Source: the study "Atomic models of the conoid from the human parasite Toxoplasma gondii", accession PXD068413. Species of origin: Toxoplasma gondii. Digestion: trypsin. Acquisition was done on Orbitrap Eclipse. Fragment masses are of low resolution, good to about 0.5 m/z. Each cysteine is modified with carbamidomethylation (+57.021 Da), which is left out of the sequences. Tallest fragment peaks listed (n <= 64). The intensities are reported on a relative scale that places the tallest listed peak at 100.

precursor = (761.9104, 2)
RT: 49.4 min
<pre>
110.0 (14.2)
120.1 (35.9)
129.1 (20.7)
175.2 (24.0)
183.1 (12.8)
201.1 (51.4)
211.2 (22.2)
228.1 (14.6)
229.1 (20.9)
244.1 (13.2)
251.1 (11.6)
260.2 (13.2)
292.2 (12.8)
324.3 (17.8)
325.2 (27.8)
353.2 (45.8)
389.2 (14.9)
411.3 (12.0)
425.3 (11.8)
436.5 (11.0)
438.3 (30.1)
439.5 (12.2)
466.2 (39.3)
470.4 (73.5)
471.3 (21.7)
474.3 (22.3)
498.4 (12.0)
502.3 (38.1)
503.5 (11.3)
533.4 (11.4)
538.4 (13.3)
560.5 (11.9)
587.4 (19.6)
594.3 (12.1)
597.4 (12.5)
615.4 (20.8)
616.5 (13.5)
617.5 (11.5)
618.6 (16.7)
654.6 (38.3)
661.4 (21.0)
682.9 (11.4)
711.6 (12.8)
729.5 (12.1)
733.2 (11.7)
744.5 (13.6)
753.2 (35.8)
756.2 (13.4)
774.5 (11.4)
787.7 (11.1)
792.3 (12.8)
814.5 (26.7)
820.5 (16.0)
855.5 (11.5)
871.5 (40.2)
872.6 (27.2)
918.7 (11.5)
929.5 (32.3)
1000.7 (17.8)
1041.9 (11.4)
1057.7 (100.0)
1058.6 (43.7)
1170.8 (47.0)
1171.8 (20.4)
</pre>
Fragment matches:
110.0: immonium H
175.2: y1
325.2: a4
353.2: b4
425.3: y3
438.3: a5
466.2: b5
538.4: y4
594.3: b7
654.6: y11^2+
682.9: y12^2+
711.6: y13^2+
753.2: parent-H2O^2+
814.5: y6
929.5: y7
1000.7: y8
1057.7: y9
1058.6: y9 13C
1170.8: y10
1171.8: y10 13C
Assignment: TGGHLGADYIIHLR [almost certain]
Modifications: none
Chemical formula: C68H107N21O19
Calculated mass: 1521.8052 Da
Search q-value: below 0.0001
Source protein: Rhoptry neck protein RON5 (RON5, S8ERS3)
Protein positions: 593-606
Taxon: Toxoplasma gondii
Stretches of unproven order: Y9-I10, H12-L13